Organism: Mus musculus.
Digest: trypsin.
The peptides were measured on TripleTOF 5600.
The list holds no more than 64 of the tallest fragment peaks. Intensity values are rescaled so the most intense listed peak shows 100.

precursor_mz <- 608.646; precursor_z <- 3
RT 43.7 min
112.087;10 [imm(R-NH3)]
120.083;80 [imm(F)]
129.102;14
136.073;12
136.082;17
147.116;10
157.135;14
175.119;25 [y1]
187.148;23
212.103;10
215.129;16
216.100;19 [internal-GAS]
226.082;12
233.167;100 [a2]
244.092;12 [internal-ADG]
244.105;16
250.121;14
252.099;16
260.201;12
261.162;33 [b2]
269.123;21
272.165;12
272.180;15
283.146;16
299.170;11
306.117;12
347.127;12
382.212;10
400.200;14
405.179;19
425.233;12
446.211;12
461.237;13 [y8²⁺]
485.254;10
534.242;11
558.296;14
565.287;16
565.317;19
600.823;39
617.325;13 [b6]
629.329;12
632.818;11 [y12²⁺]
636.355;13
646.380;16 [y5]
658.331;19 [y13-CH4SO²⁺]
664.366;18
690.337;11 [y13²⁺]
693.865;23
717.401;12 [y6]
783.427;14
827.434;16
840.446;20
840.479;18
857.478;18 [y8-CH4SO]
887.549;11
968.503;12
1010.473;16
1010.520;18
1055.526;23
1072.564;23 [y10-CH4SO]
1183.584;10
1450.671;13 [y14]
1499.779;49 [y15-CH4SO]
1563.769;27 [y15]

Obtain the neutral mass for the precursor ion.
1822.916 Da, which is the difference m/z − 1.00728 multiplied by 3.

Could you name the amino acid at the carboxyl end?
Arginine [R].

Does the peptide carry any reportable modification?
Yep: oxidation on M11.

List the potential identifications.
FILADGASQGM[+15.9949]AAFRPR - very high, 99%

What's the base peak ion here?
m/z 233.167 is labelled a2, which refers to the first 2 residues (FI), charge 1+, minus CO.

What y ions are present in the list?
y1, y5, y6, y8, y12, y13, y14 and y15.